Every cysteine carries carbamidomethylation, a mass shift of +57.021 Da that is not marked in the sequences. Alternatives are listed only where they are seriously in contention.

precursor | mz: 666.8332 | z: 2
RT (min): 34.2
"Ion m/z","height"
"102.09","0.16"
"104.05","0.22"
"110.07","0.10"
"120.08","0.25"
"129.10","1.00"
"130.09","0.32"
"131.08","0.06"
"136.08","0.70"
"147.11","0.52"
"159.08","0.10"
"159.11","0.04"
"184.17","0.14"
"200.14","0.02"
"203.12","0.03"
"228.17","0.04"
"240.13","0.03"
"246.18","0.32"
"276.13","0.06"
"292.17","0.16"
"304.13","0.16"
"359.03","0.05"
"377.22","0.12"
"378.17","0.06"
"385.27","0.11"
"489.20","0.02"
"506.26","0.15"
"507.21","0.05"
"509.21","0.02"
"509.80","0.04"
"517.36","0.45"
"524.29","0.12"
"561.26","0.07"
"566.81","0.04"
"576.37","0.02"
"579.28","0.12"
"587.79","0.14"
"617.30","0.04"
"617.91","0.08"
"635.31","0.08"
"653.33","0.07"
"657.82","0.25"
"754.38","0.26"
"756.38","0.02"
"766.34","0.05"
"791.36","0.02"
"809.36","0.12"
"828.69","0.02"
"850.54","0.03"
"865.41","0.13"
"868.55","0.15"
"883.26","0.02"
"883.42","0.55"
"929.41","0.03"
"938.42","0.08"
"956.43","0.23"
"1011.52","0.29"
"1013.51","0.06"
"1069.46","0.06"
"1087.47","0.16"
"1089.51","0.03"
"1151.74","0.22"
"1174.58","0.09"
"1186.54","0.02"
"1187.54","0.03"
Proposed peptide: GTYKETEFMVK
Certainty: 0.99
Modifications: none | Molecular formula: C60H93N13O19S | Theoretical neutral mass: 1331.6431 Da | Mass error: +6.5 ppm | Bond coverage: 9 of 10
Fragment assignments:
  147.11 y1
  246.18 y2
  377.22 y3
  524.29 y4
  653.33 y5
  754.38 y6
  883.42 y7
  1011.52 y8
  506.26 y8++
  1174.58 y9
  587.79 y9++
  159.08 b2
  579.28 b5
  809.36 b7
  956.43 b8
  1087.47 b9
  1186.54 b10
  129.10 y1-H2O
  130.09 y1-NH3
  228.17 y2-H2O
  865.41 y7-H2O
  304.13 b3-H2O
  561.26 b5-H2O
  791.36 b7-H2O
  938.42 b8-H2O
  1069.46 b9-H2O
  131.08 a2
  657.82 p-H2O++
  292.17 YK internal
  378.17 TEF internal
  507.21 ETEF internal
  509.21 TEFM internal
  104.05 imm(M)
  120.08 imm(F)
  136.08 imm(Y)
  1187.54 b10 13C

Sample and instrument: The sample was taken from Homo sapiens. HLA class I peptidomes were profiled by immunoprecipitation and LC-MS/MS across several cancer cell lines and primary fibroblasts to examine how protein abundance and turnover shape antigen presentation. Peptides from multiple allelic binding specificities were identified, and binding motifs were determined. Conditions of this sample: strain: SUP-B15; material: cells; extract: HLA class I bound peptides (immunoprecipitation); method: Q Exactive. Dissociation method: HCD.